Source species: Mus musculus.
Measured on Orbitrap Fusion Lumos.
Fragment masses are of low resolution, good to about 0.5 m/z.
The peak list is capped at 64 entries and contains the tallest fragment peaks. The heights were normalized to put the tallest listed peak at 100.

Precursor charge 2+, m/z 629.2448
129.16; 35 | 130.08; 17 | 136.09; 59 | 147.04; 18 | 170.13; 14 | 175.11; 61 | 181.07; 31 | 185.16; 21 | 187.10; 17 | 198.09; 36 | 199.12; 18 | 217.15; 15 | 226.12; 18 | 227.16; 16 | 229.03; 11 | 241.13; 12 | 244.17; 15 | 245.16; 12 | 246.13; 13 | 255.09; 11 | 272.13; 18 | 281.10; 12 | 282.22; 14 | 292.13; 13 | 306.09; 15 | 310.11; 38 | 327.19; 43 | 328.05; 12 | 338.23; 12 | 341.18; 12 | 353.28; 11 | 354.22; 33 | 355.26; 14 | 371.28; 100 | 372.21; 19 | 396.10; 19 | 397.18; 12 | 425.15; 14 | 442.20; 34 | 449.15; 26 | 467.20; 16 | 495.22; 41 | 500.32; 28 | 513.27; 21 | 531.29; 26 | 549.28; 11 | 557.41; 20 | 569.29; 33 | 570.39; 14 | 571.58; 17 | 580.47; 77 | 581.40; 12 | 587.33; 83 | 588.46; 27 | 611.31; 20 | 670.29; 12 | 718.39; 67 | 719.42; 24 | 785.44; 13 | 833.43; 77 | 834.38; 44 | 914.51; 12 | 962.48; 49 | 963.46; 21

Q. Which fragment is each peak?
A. {"175.11": "y1 +R", "371.28": "y3 +PV", "500.32": "y4 +E", "587.33": "y5 +S", "718.39": "y6 +M", "833.43": "y7 +D", "962.48": "y8 +E", "425.15": "b3 +S(+79.97)QE", "353.28": "y3-H2O", "354.22": "y3-NH3", "198.09": "b2-H3PO4", "327.19": "b3-H3PO4", "442.20": "b4-H3PO4", "580.47": "precursor-H3PO4++", "372.21": "y3 iso1", "588.46": "y5 iso1", "719.42": "y6 iso1", "834.38": "y7 iso1", "963.46": "y8 iso1"}

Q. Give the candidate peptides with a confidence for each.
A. S(+79.97)QEDMSEPVR
P(correct): 99%

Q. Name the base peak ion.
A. m/z 371.28: y3, the last 3 residues (PVR), charge 1+.

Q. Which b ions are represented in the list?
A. b3.